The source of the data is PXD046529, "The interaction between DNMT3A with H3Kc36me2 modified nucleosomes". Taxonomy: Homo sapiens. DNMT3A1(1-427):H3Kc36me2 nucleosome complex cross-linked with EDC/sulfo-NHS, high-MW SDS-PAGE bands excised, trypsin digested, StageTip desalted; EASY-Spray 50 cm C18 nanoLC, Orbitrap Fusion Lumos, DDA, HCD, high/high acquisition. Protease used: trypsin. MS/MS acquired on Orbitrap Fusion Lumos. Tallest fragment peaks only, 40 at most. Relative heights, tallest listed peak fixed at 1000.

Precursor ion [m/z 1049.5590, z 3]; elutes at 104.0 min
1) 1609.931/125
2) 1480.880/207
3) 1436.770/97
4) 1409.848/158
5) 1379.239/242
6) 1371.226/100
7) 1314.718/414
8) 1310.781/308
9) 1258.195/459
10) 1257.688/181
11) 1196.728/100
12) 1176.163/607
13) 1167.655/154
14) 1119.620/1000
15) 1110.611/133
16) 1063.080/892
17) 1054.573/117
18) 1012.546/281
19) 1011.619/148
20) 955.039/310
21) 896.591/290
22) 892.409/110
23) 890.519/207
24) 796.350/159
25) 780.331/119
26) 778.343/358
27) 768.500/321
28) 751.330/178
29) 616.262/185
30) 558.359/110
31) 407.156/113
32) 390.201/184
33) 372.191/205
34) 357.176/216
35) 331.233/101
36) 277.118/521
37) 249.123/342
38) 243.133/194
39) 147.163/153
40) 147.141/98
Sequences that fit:
1. EFLENYLLTDEGLEAVNK[+57.0215]DKPLGAVALK: 90%
Molecular formula: C142H228N34O46
Theoretical neutral mass: 3145.6547 Da
Bonds covered: 20 of 27
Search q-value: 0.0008
Protein: Maltose/maltodextrin-binding periplasmic protein (malE, P0AEX9)
Observed mass: 3145.655 Da
Assignments:
1) 1609.931/125 y15
2) 1480.880/207 y14
3) 1436.770/97 unassigned
4) 1409.848/158 y13
5) 1379.239/242 y25^2
6) 1371.226/100 unassigned
7) 1314.718/414 y24^2
8) 1310.781/308 y12
9) 1258.195/459 y23^2 iso1
10) 1257.688/181 y23^2
11) 1196.728/100 y11
12) 1176.163/607 y22^2
13) 1167.655/154 y22-NH3^2
14) 1119.620/1000 y21^2
15) 1110.611/133 y21-H2O^2
16) 1063.080/892 y20^2
17) 1054.573/117 y20-NH3^2
18) 1012.546/281 y19^2
19) 1011.619/148 y10
20) 955.039/310 y18^2
21) 896.591/290 y9
22) 892.409/110 b7-NH3
23) 890.519/207 y17^2
24) 796.350/159 b6
25) 780.331/119 unassigned
26) 778.343/358 b6-H2O
27) 768.500/321 y8
28) 751.330/178 unassigned
29) 616.262/185 b5-NH3
30) 558.359/110 y6
31) 407.156/113 int ENY
32) 390.201/184 b3
33) 372.191/205 b3-H2O
34) 357.176/216 int LEN
35) 331.233/101 y3
36) 277.118/521 b2
37) 249.123/342 a2
38) 243.133/194 int LE
39) 147.163/153 unassigned
40) 147.141/98 unassigned